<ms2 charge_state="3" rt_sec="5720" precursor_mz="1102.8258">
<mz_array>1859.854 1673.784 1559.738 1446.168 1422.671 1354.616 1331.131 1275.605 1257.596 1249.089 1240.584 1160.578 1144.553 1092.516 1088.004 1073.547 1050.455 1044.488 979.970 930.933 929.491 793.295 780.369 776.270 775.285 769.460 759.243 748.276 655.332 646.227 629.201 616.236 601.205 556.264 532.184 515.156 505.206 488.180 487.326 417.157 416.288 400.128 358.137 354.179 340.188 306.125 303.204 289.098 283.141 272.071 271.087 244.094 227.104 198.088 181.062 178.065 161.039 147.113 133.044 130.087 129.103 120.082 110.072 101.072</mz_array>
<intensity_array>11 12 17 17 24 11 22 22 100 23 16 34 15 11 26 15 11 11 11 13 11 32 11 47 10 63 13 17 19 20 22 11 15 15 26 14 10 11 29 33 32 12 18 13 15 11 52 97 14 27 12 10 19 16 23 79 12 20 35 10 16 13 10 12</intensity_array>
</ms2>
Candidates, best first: {"C[+57.0215]QQDNFPELSEVWNHFDSGSC[+57.0215]PGQAIGVK": 0.99}
Modified residues: carbamidomethylation on C1 and carbamidomethylation on C21; Formula: C142H208N40O48S2; Theoretical neutral mass: 3305.4506 Da; Mass error: +1.5 ppm; Explained intensity: 80%; Measured neutral mass: 3305.456 Da; Order taken from the database: C1-Q2, P7-E8, G19-S20, P22-Q24, G27-V28
Ion assignments: y1 (147.113) | y3 (303.204) | y4 (416.288) | y5 (487.326) | y8 (769.460) | y9 (929.491) | y11 (1073.547) | y12 (1160.578) | y13 (1275.605) | y14 (1422.671) | y15 (1559.738) | y15(2+) (780.369) | y16 (1673.784) | y17 (1859.854) | y18(2+) (979.970) | y19(2+) (1044.488) | y20(2+) (1088.004) | y21(2+) (1144.553) | y23(2+) (1257.596) | y24(2+) (1331.131) | b2 (289.098) | b3 (417.157) | b4 (532.184) | b5 (646.227) | b6 (793.295) | y1-18 (129.103) | y1-17 (130.087) | y23-17(2+) (1249.089) | b2-18 (271.087) | b2-17 (272.071) | b3-17 (400.128) | b4-17 (515.156) | b5-17 (629.201) | b6-18 (775.285) | b6-17 (776.270) | a1 (133.044) | internal-PE (227.104) | internal-QD (244.094) | internal-PGQ (283.141) | internal-PEL (340.188) | internal-PGQA (354.179) | internal-QDN (358.137) | internal-QDNF (505.206) | internal-PELSE (556.264) | internal-PELSEV (655.332) | imm. Q (101.072) | imm. H (110.072) | imm. F (120.082)

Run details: The sample was prepared from Homo sapiens. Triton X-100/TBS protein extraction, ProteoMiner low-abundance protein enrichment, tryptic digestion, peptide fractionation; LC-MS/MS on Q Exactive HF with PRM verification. Sample conditions: material: bladder tissue; method: LC-MS/MS, Q Exactive HF. Fragmentation: HCD.